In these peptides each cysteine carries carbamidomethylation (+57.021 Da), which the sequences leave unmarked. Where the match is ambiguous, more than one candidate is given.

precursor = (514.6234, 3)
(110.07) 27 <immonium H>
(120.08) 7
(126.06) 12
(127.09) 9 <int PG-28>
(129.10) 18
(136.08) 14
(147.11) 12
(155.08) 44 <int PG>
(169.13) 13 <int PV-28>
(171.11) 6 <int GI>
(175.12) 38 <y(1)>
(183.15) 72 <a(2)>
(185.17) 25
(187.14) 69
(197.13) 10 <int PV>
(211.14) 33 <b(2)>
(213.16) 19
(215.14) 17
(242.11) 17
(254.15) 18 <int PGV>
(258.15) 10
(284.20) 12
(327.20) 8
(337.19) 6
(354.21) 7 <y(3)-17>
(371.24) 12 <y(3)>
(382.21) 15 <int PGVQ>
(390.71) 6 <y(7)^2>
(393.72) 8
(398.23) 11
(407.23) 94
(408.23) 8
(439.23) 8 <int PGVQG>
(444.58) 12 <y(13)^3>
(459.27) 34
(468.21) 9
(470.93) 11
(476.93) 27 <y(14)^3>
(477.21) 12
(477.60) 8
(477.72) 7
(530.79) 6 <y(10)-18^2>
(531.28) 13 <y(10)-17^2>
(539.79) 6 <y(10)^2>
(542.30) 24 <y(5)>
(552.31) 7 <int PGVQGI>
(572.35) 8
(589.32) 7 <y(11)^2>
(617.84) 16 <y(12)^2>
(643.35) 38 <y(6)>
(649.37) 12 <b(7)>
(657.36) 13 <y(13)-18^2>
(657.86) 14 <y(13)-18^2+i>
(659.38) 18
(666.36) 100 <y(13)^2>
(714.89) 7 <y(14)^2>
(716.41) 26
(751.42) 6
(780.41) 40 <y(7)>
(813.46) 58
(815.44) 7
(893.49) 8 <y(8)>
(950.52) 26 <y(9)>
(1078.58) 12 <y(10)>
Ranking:
* LPPGVQGIHTGNPVR (99%)
Modified residues: none | Theoretical neutral mass: 1540.8474 Da | Precursor error: +0.6 ppm | Share of listed intensity explained: 55% | Measured neutral mass: 1540.848 Da
Further peaks fit a co-eluting peptide: TIPGSIGGAVR (2+), giving 215.14 [b(2)] | 459.27 [y(5)] | 572.35 [y(6)] | 659.38 [y(7)] | 716.41 [y(8)] | 813.46 [y(9)]

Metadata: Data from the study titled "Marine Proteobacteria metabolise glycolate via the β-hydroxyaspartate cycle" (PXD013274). Sample: Paracoccus denitrificans PD1222. Proteins were proteolysed with trypsin. Instrument used: Q Exactive.